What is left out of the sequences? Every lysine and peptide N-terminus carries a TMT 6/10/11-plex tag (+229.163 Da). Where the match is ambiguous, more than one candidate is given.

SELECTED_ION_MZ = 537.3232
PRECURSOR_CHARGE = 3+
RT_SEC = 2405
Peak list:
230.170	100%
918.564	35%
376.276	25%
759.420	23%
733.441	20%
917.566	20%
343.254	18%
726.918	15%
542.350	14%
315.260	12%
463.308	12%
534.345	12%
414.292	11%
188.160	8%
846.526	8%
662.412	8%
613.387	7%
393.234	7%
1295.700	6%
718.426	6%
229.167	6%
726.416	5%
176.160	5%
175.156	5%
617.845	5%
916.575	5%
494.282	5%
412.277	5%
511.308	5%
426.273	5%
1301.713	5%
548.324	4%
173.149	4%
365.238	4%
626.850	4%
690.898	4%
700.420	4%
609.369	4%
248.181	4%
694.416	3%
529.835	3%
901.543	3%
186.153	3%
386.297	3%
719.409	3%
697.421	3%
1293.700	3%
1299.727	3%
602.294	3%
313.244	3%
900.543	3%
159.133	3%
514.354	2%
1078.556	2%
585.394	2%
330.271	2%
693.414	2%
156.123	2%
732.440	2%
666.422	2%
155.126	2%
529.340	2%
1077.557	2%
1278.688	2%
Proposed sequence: YTKPNGDK
Reliability: fairly high, 95%
Elemental formula: C64[13C]12H123N14[15N]3O20 | Error: +2.1 ppm | Cleavages seen: 5 of 7 | Protein match: Protein O-GlcNAcase (OGA, O60502) | Precursor neutral mass: 1608.948 Da | Order taken from the database: P4-N5, G6-D7
Assigned peaks:
y1: 376.28
y3: 548.32
y5: 759.42
y7 2+: 609.37
b1: 393.23
b2: 494.28
b3 2+: 426.27
b7 2+: 617.85
a1: 365.24
whole tag: 230.17

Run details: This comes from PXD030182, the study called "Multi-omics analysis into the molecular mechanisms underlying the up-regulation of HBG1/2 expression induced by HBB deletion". Organism of origin: Homo sapiens. FASP trypsin digestion, 6-plex TMT labelling, HPLC peptide fractionation, TiO2 phosphopeptide enrichment; nano-LC (EASY-nLC 1000) C18 gradient with formic acid/acetonitrile, Orbitrap Exploris 480, DDA top-15 HCD. Sample details: strain: HUDEP2; material: cells; mixed conditions: wild type and HBB knockout. The protein sample was treated with trypsin for digestion. Fragmentation technique: HCD.